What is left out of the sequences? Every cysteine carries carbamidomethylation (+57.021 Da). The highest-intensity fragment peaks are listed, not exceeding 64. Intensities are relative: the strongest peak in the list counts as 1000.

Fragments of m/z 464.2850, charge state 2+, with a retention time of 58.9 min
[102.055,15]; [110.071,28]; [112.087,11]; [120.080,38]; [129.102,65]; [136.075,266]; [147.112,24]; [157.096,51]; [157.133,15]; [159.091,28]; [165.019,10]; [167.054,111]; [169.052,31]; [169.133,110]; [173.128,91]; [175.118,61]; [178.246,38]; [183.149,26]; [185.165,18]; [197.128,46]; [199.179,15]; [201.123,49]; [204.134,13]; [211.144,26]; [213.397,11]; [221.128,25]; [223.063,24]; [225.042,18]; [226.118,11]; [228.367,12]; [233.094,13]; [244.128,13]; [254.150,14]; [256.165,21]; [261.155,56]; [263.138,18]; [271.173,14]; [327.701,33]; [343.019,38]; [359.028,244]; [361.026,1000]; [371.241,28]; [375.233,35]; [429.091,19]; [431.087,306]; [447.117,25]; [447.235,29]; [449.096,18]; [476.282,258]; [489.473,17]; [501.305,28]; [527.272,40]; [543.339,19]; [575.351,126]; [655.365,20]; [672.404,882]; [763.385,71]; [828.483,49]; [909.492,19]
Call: VGVPVTSLR
Reliability: 99%
Formula: C41H74N12O12 | Monoisotopic mass: 926.5549 Da | Precursor error: +0.6 ppm | Intensity explained: 34% | Cleavages seen: 7 of 8 | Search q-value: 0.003 | Residues the ladder does not order: S7-L8
Annotation: 112.087 [imm. R-NH3] | 129.102 [a2] | 157.096 [b2] | 175.118 [y1] | 254.150 [int GVP] | 256.165 [b3] | 271.173 [y2-NH3] | 327.701 [y6-H2O^2] | 375.233 [y3] | 476.282 [y4] | 575.351 [y5] | 672.404 [y6] | 828.483 [y8]

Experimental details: Sample conditions: organism: Lepyronia quadrangularis; material: spermatostyles (pooled from several males); extract: SDS-PAGE gel slice, in-gel tryptic digest; fraction: gel slice 4. Digested with trypsin. Acquisition was done on Orbitrap Fusion Lumos.